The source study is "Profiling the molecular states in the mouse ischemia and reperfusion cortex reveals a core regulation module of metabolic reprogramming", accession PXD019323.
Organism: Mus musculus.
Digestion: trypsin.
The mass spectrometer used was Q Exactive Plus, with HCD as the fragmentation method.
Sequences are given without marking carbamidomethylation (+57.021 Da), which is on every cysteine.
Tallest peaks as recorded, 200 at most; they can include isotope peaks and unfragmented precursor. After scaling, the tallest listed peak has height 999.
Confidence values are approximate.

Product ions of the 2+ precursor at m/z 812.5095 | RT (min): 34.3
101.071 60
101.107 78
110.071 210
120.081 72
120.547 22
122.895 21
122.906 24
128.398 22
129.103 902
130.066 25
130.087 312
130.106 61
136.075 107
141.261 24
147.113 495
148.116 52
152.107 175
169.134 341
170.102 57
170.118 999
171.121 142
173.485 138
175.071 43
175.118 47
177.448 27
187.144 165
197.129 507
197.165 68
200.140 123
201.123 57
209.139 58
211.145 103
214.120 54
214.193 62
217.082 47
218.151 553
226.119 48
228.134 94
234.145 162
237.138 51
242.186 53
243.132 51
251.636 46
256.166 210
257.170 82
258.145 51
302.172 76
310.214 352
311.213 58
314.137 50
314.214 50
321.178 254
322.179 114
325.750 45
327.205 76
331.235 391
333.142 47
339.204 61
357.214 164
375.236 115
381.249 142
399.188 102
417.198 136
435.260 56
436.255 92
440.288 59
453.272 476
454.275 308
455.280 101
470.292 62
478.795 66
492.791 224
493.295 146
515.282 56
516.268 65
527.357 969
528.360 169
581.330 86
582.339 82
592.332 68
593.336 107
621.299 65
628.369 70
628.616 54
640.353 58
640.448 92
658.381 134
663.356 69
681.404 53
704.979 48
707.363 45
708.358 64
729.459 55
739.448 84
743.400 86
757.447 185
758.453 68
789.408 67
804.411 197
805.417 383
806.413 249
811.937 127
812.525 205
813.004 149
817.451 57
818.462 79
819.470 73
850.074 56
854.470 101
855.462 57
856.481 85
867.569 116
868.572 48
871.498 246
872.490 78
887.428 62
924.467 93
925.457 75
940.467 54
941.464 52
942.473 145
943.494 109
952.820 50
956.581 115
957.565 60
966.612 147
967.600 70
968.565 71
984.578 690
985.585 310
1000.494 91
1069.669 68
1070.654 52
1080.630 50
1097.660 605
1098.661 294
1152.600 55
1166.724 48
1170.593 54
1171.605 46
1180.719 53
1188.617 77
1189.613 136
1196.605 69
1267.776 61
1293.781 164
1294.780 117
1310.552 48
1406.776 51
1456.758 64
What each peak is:
y1+	147.11
y2+	218.15
y3+	331.24
y5+	527.36
y8+	867.57
b2+	242.19
b3+	357.21
b5+	658.38
b6+	757.45
b7+	871.50
b8+	984.58
b8++	492.79
b9+	1097.66
b11+	1293.78
b13++	739.45
y1-H2O+	129.10
y1-NH3+	130.09
y2-H2O+	200.14
y2-NH3+	201.12
b3-H2O+	339.20
b7-NH3+	854.47
b9-NH3+	1080.63
a1+	101.11
a2+	214.19
a8+	956.58
a9+	1069.67
int. IPV	310.21
int. VNI	327.21
int. PVIA	381.25
int. DSK[+86.0368]-H2O	399.19
int. DSK[+86.0368]	417.20
int. VNII	440.29
int. SK[+86.0368]VN	515.28
int. DSK[+86.0368]V	516.27
y1-H2O+ 13C	130.11
y1+ 13C	148.12
b8++ 13C	493.30
y5+ 13C	528.36
b6+ 13C	758.45
y8+ 13C	868.57
b8+ 13C	985.59
b9+ 13C	1098.66
b11+ 13C	1294.78
Leading candidate: KLDSK[+86.0368]VNIIPVIAK
Match probability: 0.90
Not ruled out: none in contention
Modifications: hydroxyisobutyrylation on K5 | Monoisotopic mass: 1622.9971 Da | Intensity explained: 45% | Bond coverage: 10 of 13 | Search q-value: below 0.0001 | Protein match: Septin-6 (Septin6, Q9R1T4) | Residues: 172-185 | Species: Mus musculus | Neutral mass: 1623.004 Da